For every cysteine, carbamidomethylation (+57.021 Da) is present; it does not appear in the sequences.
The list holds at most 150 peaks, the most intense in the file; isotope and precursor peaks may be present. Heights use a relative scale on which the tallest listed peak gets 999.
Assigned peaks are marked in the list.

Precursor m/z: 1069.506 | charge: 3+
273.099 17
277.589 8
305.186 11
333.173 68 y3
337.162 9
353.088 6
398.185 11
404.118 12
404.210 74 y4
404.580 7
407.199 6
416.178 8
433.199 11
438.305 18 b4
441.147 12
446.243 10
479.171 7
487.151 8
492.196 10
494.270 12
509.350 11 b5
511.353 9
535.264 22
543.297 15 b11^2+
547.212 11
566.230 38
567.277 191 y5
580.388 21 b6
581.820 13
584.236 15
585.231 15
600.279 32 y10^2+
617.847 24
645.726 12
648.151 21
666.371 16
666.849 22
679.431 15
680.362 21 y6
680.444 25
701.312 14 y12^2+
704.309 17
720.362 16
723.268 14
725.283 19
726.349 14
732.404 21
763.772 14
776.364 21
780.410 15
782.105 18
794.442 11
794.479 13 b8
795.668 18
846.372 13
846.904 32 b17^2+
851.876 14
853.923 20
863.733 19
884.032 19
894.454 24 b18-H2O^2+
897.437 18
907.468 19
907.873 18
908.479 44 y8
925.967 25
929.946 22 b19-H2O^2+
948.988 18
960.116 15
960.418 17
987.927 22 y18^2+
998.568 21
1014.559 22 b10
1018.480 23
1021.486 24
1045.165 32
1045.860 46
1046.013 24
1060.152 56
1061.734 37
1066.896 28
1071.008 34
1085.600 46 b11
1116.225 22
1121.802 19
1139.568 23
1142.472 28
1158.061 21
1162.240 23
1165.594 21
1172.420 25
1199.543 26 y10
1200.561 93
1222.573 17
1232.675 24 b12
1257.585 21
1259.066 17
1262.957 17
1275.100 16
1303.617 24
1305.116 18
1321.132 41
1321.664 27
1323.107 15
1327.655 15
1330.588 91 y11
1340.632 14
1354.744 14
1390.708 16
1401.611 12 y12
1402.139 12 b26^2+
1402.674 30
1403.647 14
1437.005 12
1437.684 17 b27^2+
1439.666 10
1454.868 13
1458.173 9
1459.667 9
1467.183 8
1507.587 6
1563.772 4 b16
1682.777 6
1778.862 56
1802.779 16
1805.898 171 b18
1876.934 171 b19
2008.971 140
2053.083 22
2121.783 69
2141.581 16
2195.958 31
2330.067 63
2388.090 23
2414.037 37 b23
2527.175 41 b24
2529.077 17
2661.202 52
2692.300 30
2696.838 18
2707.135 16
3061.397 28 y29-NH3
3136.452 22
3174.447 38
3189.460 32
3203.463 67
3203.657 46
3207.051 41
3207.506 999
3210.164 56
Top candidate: KPVIAAVN(+0.98)GYAFGGGCELAMMCDIIYAGEK
Est. probability: 85%
Modifications: deamidation on N8
Formula: C141H220N34O43S4
Theoretical neutral mass: 3205.4956 Da
Cleavages seen: 18 of 29
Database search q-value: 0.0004
Species: Homo sapiens
Order not fixed by the main ion series: K1-I4, V7-N8, G9-Y10, G13-C16, M21-C22, G28-K30

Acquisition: Organism: Homo sapiens. The study examines how metabolic syndrome relates to restenosis after stenting in peripheral arterial disease, profiling the proteome and lysine 2-hydroxyisobutyrylation (Khib) in human femoral artery tissue. Whole-proteome and Khib-modified peptide analyses were performed on restenotic vessels from patients with and without metabolic syndrome. Digestion protease: trypsin. The mass spectrometer used for acquisition was timsTOF Pro. The peak lists were processed by MaxQuant, which moves fragments of known charge to their 1+ m/z.